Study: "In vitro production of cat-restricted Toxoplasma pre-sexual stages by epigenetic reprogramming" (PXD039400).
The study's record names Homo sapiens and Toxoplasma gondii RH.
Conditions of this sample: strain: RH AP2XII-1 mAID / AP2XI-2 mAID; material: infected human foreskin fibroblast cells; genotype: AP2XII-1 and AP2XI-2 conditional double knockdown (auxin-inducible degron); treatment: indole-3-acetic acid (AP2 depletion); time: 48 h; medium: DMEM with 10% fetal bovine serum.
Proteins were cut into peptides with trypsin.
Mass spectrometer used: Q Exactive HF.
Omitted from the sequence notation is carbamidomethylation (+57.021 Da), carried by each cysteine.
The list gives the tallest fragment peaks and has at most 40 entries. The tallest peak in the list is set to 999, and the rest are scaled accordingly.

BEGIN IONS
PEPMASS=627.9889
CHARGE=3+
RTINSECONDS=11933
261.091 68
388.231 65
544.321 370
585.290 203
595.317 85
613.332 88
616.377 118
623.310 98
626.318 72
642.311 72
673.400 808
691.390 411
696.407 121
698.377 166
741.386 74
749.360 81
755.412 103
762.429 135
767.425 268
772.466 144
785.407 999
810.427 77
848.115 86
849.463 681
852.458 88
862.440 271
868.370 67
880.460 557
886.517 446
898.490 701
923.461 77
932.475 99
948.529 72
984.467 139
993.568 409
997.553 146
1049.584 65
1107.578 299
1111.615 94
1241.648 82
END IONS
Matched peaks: 585.29 y4 | 642.31 b7 | 698.38 y5 | 785.41 y6 | 868.37 b9-NH3 | 898.49 y7 | 984.47 b10 | 997.55 y8 | 1111.62 y9
Sequence: SPTGEAVENVLSLSWHR (high, 90%)
Modified residues: none | Explained intensity: 29% | Bond coverage: 7 of 16 | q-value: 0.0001 | Protein: Ubiquitin family domain-containing protein (BN1205_035400, B9QGK9) | Position in protein: 1071-1087 | Observed mass: 1880.945 Da